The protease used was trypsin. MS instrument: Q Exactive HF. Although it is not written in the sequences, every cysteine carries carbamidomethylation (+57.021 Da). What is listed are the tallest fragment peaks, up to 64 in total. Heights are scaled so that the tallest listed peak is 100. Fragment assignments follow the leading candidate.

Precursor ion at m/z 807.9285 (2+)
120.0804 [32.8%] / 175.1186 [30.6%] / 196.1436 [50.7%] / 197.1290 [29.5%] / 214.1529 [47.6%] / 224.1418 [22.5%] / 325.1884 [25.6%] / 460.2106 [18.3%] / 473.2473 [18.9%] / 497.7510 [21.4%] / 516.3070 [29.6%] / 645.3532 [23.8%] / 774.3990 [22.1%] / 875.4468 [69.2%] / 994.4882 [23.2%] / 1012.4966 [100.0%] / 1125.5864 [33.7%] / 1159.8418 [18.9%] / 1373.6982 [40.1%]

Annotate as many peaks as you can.
175.1186 -> y1, 516.3070 -> y4, 645.3532 -> y5, 774.3990 -> y6, 875.4468 -> y7, 1012.4966 -> y8, 1125.5864 -> y9, 1373.6982 -> y11, 994.4882 -> y8-H2O, 497.7510 -> y8-H2O²⁺, 224.1418 -> b2-H2O, 325.1884 -> b3-H2O, 473.2473 -> b4-NH3, 214.1529 -> a2, 120.0804 -> F immonium

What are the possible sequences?
QITFIHTEELVER, 99%

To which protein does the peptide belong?
Aspartate--ammonia ligase (asnA, Q04IJ8, Streptococcus pneumoniae), residues 164 to 176.

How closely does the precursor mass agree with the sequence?
The error is +0.7 ppm relative to the theoretical m/z of 807.9279.

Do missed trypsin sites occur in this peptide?
None were missed.

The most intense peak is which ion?
The peak at m/z 1012.4966 comes from y8, that is, the last 8 residues (HTEELVER), charge 1+.